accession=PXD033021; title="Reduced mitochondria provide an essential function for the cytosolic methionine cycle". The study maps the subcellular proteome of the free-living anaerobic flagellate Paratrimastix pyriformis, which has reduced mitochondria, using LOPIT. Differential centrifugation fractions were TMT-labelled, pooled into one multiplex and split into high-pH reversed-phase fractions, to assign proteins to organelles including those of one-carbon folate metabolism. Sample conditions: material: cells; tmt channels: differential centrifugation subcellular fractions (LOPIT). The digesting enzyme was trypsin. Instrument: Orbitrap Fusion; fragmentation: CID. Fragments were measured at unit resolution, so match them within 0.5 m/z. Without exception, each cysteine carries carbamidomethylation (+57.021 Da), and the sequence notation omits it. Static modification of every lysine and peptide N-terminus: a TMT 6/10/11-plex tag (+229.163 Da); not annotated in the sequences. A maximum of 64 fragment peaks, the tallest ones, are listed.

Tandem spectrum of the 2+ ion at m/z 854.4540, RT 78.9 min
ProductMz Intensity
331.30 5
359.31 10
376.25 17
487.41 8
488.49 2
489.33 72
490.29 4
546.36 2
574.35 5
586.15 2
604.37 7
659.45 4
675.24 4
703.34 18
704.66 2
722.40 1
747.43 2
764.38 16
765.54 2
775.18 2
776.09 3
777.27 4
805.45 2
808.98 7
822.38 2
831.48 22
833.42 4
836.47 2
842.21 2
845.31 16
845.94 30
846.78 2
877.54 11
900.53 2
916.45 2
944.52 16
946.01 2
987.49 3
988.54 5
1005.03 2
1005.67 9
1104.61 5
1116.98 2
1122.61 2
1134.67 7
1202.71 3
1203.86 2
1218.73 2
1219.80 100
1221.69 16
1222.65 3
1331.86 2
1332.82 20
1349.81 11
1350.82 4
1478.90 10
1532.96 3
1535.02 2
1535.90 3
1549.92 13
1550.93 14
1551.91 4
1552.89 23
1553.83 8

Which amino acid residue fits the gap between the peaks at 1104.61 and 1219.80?
Delta = 115.19; match: aspartate (D) (residue mass 115.03).

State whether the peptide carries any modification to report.
Modifications to report: none.

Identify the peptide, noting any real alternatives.
EQSEQLCDLK
Certainty: 0.99

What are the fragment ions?
  376.25 y1
  489.33 y2
  604.37 y3
  764.38 y4
  877.54 y5
  1005.67 y6
  1134.67 y7
  1221.69 y8
  1349.81 y9
  359.31 b1
  487.41 b2
  574.35 b3
  703.34 b4
  831.48 b5
  944.52 b6
  1104.61 b7
  1219.80 b8
  747.43 y4-NH3
  987.49 y6-H2O
  988.54 y6-NH3
  1331.86 y9-H2O
  1202.71 b8-NH3
  331.30 a1
  546.36 a3
  916.45 a6
  1332.82 b9 or y9-NH3
  845.31 parent-H2O^2
  488.49 b2+i
  490.29 y2+i
  765.54 y4+i
  1222.65 y8+i
  1350.82 y9+i